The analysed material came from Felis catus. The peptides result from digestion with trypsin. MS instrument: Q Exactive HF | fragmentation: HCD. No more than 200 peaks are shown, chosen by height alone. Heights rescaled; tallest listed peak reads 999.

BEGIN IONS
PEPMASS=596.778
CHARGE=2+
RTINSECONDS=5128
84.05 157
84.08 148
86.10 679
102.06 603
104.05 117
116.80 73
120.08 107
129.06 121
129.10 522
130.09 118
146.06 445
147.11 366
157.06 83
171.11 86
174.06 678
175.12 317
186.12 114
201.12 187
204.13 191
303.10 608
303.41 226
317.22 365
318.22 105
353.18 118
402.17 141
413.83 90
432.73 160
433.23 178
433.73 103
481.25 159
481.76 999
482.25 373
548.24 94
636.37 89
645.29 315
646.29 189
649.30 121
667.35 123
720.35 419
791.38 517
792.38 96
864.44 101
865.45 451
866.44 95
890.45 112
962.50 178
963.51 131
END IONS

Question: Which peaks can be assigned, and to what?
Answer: immonium L/I (86.10) | b1 (174.06) | b2 (303.10) | immonium E (102.06) | y7 (791.38) | a1 (146.06) | y6 (720.35) | y1 (175.12) | immonium E-H2O (84.05) | b3 (402.17) | y5 (649.30) | immonium M (104.05) | y8 (890.45)

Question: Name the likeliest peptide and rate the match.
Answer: (ac)-MEVAANC(cam)SLR (confident)

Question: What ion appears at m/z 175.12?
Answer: Peak m/z 175.12 -> y1: the last residue (R), charge 1+.